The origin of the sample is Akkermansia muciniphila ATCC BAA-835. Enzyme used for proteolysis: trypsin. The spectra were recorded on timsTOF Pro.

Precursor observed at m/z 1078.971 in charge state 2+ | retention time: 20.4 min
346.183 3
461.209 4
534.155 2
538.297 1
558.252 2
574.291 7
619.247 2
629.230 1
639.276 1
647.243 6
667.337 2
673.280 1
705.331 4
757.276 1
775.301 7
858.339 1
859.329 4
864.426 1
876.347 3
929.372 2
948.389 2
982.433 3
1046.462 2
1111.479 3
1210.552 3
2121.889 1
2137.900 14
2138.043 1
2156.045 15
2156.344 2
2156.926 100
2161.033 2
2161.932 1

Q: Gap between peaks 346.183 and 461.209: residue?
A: The step is 115.026; aspartate (D) has residue mass 115.027 and matches it.

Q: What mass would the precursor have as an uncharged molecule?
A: First m/z − 1.00728, then × 2: 2155.927 Da.

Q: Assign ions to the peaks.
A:
m/z 346.183: y3+
m/z 461.209: y4+
m/z 534.155: b5+
m/z 574.291: y5+
m/z 619.247: a6+
m/z 629.230: b6-H2O+
m/z 647.243: b6+
m/z 705.331: y6+
m/z 775.301: b7+
m/z 858.339: b8-H2O+
m/z 859.329: b8-NH3+
m/z 876.347: b8+
m/z 929.372: b9-H2O+
m/z 982.433: y8+
m/z 1046.462: b10+
m/z 1111.479: y9+
m/z 1210.552: y10+
m/z 2156.926: prec+

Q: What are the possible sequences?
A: SDC[Carbamidomethyl]NGLQTAVENYMLDNGR 0.99
Likely also present: TNDVAGDGTTTATVLAESIYR, 2+, precursor 1078.03. Ions: y4+ 538.297, b6+ 558.252, y5+ 667.337, b7+ 673.280